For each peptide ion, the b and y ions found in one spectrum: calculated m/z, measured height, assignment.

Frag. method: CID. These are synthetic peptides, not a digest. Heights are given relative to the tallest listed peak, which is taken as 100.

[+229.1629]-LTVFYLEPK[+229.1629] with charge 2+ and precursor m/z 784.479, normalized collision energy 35
343.254:11 (b1)
376.276:13 (y1)
444.302:16 (b2)
473.328:100 (y2)
543.370:25 (b3)
562.831:2 (y7²⁺)
602.371:13 (y3)
690.439:32 (b4)
715.455:20 (y4)
853.502:34 (b5)
878.518:20 (y5)
966.586:33 (b6)
1025.587:36 (y6)
1095.629:80 (b7)
1124.655:11 (y7)
1192.682:1 (b8)
1225.703:22 (y8)

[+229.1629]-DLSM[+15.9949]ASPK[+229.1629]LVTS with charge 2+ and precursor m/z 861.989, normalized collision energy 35
345.197:44 (b1)
458.281:26 (b2)
545.313:25 (b3)
652.868:24 (b8²⁺)
689.894:1 (y11²⁺)
692.349:13 (b4)
709.410:69 (b9²⁺)
758.944:100 (b10²⁺)
763.386:25 (b5)
776.508:6 (y5)
809.468:90 (b11²⁺)
850.418:10 (b6)
873.561:59 (y6)
960.593:35 (y7)
1031.630:28 (y8)
1178.665:6 (y9)
1265.697:15 (y10)
1378.781:12 (y11)

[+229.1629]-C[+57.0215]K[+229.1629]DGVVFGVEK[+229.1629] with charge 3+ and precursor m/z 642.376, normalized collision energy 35
302.697:1 (y3²⁺)
331.208:1 (y4²⁺)
374.233:2 (b2²⁺)
376.276:25 (y1)
390.201:3 (b1)
404.742:1 (y5²⁺)
431.746:100 (b3²⁺)
454.276:1 (y6²⁺)
460.257:14 (b4²⁺)
503.810:4 (y7²⁺)
505.318:31 (y2)
509.791:61 (b5²⁺)
532.321:1 (y8²⁺)
559.326:89 (b6²⁺)
589.835:2 (y9²⁺)
604.387:16 (y3)
632.860:81 (b7²⁺)
661.408:70 (y4)
710.905:30 (b9²⁺)
768.464:5 (y10²⁺)
775.426:21 (b10²⁺)
808.477:55 (y5)
862.486:4 (b3)
907.545:23 (y6)
1006.613:2 (y7)
1018.576:7 (b5)
1063.635:36 (y8)
1117.644:5 (b6)
1178.662:1 (y9)

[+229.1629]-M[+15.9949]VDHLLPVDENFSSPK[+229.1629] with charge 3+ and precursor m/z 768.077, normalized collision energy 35
364.684:24 (b4²⁺)
376.276:15 (y1)
377.206:6 (b1)
421.226:30 (b5²⁺)
473.328:82 (y2)
476.274:2 (b2)
477.768:40 (b6²⁺)
526.294:4 (b7²⁺)
560.361:29 (y3)
575.828:15 (b8²⁺)
576.790:8 (y8²⁺)
591.301:8 (b3)
633.342:36 (b9²⁺)
647.393:65 (y4)
674.851:100 (y10²⁺)
697.863:6 (b10²⁺)
728.360:15 (b4)
731.393:13 (y11²⁺)
754.884:26 (b11²⁺)
794.461:18 (y5)
828.419:48 (b12²⁺)
841.444:13 (b5)
856.464:1 (y13²⁺)
908.504:35 (y6)
915.451:20 (b14²⁺)
954.528:60 (b6)
963.977:1 (b15²⁺)
1037.547:9 (y7)
1152.573:9 (y8)
1348.695:11 (y10)

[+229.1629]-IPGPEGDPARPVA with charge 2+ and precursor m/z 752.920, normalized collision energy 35
343.254:21 (b1)
497.328:1 (b3)
504.759:1 (y10²⁺)
581.796:12 (y12²⁺)
610.367:100 (y6)
658.862:3 (b11²⁺)
708.396:15 (b12²⁺)
723.424:4 (b5)
782.416:4 (y8)
895.472:68 (b7)
1008.511:1 (y10)
1065.532:1 (y11)
1162.585:50 (y12)

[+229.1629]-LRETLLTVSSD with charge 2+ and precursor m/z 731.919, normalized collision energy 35
221.077:3 (y2)
308.109:5 (y3)
343.254:6 (b1)
407.177:3 (y4)
421.768:6 (b5²⁺)
478.311:23 (b6²⁺)
499.355:4 (b2)
508.225:4 (y5)
528.834:70 (b7²⁺)
560.796:2 (y10²⁺)
578.369:96 (b8²⁺)
621.885:100 (b9²⁺)
628.398:7 (b3)
665.401:37 (b10²⁺)
835.441:1 (y8)
842.530:12 (b5)
955.614:32 (b6)
1056.661:25 (b7)
1120.584:5 (y10)
1155.730:26 (b8)
1242.762:8 (b9)

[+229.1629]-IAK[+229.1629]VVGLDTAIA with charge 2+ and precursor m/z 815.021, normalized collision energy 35
343.254:1 (b1)
513.857:4 (b6²⁺)
570.399:8 (b7²⁺)
627.913:54 (b8²⁺)
678.437:33 (b9²⁺)
713.955:100 (b10²⁺)
770.497:65 (b11²⁺)
771.549:5 (b3)
870.618:4 (b4)
969.686:7 (b5)
1026.708:2 (b6)
1139.792:2 (b7)
1254.819:1 (b8)
1286.788:2 (y11)
1426.903:1 (b10)

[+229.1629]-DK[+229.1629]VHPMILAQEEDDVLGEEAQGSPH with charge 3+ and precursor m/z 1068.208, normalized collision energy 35
345.197:8 (b1)
397.183:5 (y4)
401.265:2 (b3²⁺)
456.196:1 (y9²⁺)
469.795:15 (b4²⁺)
518.321:3 (b5²⁺)
525.242:2 (y5)
583.841:25 (b6²⁺)
596.279:10 (y6)
640.383:37 (b7²⁺)
696.926:41 (b8²⁺)
702.455:4 (b2)
725.321:11 (y7)
732.444:38 (b9²⁺)
741.821:1 (y14²⁺)
796.473:39 (b10²⁺)
801.523:11 (b3)
854.364:9 (y8)
860.995:35 (b11²⁺)
870.371:1 (y16²⁺)
911.385:55 (y9)
925.516:31 (b12²⁺)
938.582:41 (b4)
983.029:34 (b13²⁺)
1018.974:2 (y19²⁺)
1024.469:41 (y10)
1035.635:6 (b5)
1040.543:100 (b14²⁺)
1084.494:1 (y20²⁺)
1090.077:68 (b15²⁺)
1123.538:18 (y11)
1133.021:7 (y21²⁺)
1146.619:90 (b16²⁺)
1166.676:5 (b6)
1175.130:20 (b17²⁺)
1201.550:1 (y22²⁺)
1238.565:19 (y12)
1239.651:41 (b18²⁺)
1251.084:1 (y23²⁺)
1279.760:7 (b7)
1304.172:33 (b19²⁺)
1339.691:22 (b20²⁺)
1353.592:14 (y13)
1392.844:4 (b8)
1403.720:40 (b21²⁺)
1429.713:10 (y24²⁺)
1432.231:5 (b22²⁺)
1463.881:5 (b9)
1475.747:36 (b23²⁺)
1482.634:12 (y14)
1524.273:7 (b24²⁺)
1591.939:3 (b10)
1611.677:9 (y15)
1720.982:1 (b11)
1739.735:2 (y16)
1810.773:9 (y17)
1923.857:5 (y18)
1965.052:1 (b13)

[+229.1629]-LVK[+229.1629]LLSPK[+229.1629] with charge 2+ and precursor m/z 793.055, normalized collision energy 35
343.254:15 (b1)
376.276:37 (y1)
442.323:14 (b2)
456.836:5 (b4²⁺)
473.328:100 (y2)
513.378:8 (b5²⁺)
556.894:11 (b6²⁺)
560.361:49 (y3)
572.397:16 (y6²⁺)
605.420:4 (b7²⁺)
621.931:29 (y7²⁺)
673.445:29 (y4)
786.529:8 (y5)
799.581:26 (b3)
912.665:45 (b4)
1025.749:61 (b5)
1112.781:68 (b6)
1143.786:22 (y6)
1209.833:8 (b7)
1242.855:17 (y7)

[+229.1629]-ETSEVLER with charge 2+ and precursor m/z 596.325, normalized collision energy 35
175.119:19 (y1)
304.162:3 (y2)
359.213:25 (b1)
417.246:5 (y3)
460.260:10 (b2)
516.314:72 (y4)
547.292:11 (b3)
645.357:4 (y5)
676.335:100 (b4)
732.389:15 (y6)
775.404:90 (b5)
833.436:44 (y7)
888.488:63 (b6)
1017.530:87 (b7)

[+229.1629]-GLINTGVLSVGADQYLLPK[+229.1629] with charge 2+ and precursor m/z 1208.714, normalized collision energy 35
376.276:11 (y1)
400.276:6 (b2)
473.328:100 (y2)
513.360:10 (b3)
586.413:18 (y3)
617.356:3 (y9²⁺)
627.403:12 (b4)
699.497:10 (y4)
710.406:2 (y11²⁺)
728.450:11 (b5)
766.948:1 (y12²⁺)
785.472:14 (b6)
816.482:4 (y13²⁺)
844.993:2 (y14²⁺)
862.560:10 (y5)
884.540:34 (b7)
952.538:2 (y16²⁺)
990.619:31 (y6)
997.624:38 (b8)
1065.622:2 (y18²⁺)
1084.656:20 (b9)
1105.646:10 (y7)
1176.683:68 (y8)
1183.725:17 (b10)
1233.704:25 (y9)
1240.746:7 (b11)
1311.783:8 (b12)
1332.772:11 (y10)
1419.804:19 (y11)
1426.810:41 (b13)
1532.889:19 (y12)
1554.869:12 (b14)
1631.957:4 (y13)
1688.978:9 (y14)
1717.932:13 (b15)
1790.026:12 (y15)
1831.016:30 (b16)
1904.069:7 (y16)
1944.100:86 (b17)

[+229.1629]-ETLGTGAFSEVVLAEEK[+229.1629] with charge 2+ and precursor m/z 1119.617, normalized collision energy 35
359.213:18 (b1)
376.276:35 (y1)
460.260:40 (b2)
505.318:51 (y2)
573.345:35 (b3)
616.850:7 (y9²⁺)
630.366:37 (b4)
634.361:45 (y3)
705.398:84 (y4)
731.414:36 (b5)
788.435:45 (b6)
818.482:100 (y5)
859.472:78 (b7)
889.991:1 (y15²⁺)
917.551:73 (y6)
1006.541:59 (b8)
1016.619:59 (y7)
1093.573:24 (b9)
1145.661:24 (y8)
1222.615:63 (b10)
1232.694:74 (y9)
1321.684:68 (b11)
1379.762:59 (y10)
1420.752:70 (b12)
1450.799:21 (y11)
1507.821:53 (y12)
1533.836:51 (b13)
1604.873:25 (b14)
1608.868:30 (y13)
1665.890:60 (y14)
1733.916:23 (b15)
1778.974:16 (y15)
1862.958:15 (b16)
1880.021:22 (y16)

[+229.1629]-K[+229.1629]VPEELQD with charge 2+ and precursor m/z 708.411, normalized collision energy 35
262.103:1 (y2)
375.187:1 (y3)
456.800:17 (b4²⁺)
521.321:55 (b5²⁺)
577.863:43 (b6²⁺)
587.428:19 (b1)
633.273:1 (y5)
641.892:100 (b7²⁺)
686.497:34 (b2)
730.325:10 (y6)
829.394:5 (y7)
912.592:3 (b4)
1041.635:8 (b5)
1154.719:10 (b6)

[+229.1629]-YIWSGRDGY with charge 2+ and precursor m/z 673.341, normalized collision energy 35
239.103:1 (y2)
255.619:1 (y4²⁺)
284.130:1 (y5²⁺)
354.130:1 (y3)
393.234:49 (b1)
496.779:28 (b6²⁺)
506.318:58 (b2)
510.231:3 (y4)
554.293:100 (b7²⁺)
567.252:7 (y5)
582.804:20 (b8²⁺)
654.284:15 (y6)
692.397:23 (b3)
779.429:20 (b4)
836.450:11 (b5)
840.363:49 (y7)
953.448:50 (y8)